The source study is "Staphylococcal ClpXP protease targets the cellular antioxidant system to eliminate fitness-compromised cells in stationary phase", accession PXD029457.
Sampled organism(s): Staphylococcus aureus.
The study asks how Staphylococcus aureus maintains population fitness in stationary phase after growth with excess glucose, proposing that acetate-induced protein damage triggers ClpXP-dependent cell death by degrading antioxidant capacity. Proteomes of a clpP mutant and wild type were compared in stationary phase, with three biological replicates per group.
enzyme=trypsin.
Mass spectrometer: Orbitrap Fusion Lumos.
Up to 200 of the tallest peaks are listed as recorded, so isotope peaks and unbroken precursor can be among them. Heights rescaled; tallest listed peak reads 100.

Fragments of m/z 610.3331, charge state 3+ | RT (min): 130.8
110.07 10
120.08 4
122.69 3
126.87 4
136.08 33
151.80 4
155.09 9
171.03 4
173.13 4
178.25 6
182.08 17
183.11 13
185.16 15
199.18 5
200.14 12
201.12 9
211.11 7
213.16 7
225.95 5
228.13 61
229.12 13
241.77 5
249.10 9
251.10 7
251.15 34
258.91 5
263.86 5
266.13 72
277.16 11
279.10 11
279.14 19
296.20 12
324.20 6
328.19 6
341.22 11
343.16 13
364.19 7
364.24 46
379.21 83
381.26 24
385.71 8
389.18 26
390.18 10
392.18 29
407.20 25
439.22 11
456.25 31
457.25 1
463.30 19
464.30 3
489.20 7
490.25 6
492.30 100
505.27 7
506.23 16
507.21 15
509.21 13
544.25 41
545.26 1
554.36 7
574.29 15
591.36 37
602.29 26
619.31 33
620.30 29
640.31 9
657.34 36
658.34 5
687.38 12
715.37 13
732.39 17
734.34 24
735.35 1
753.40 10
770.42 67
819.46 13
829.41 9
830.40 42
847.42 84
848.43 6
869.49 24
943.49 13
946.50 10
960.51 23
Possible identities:
  LNLDYLDLVLIHQPY: 50%
  LNLDYIDLVLIHQPY: 50%
Mass alone cannot separate the I and L versions.
Ion assignments for the leading candidate: 182.08: y1+; 279.14: y2+; 407.20: y3+; 544.25: y4+; 657.34: y5+; 770.42: y6+; 385.71: y6++; 869.49: y7+; 687.38: y11++; 228.13: b2+; 341.22: b3+; 456.25: b4+; 619.31: b5+; 732.39: b6+; 847.42: b7+; 960.51: b8+; 389.18: y3-H2O+; 640.31: y5-NH3+; 753.40: y6-NH3+; 211.11: b2-NH3+; 324.20: b3-NH3+; 439.22: b4-NH3+; 602.29: b5-NH3+; 715.37: b6-NH3+; 829.41: b7-H2O+; 830.40: b7-NH3+; 943.49: b8-NH3+; 200.14: a2+; 185.16: internal LV-CO; 201.12: internal LD-CO; 213.16: internal LV; 229.12: internal LD; 251.10: internal DY-CO; 251.15: internal IH; 266.13: internal HQ; 277.16: internal YL; 279.10: internal DY; 328.19: internal DLV; 343.16: internal NLD; 364.24: internal LIH; 379.21: internal IHQ; 392.18: internal LDY; 463.30: internal VLIH; 492.30: internal LIHQ; 505.27: internal LDYL; 506.23: internal NLDY; 507.21: internal DYLD; 110.07: immonium H; 136.08: immonium Y; 457.25: b4+ M+1; 545.26: y4+ M+1; 658.34: y5+ M+1; 848.43: b7+ M+1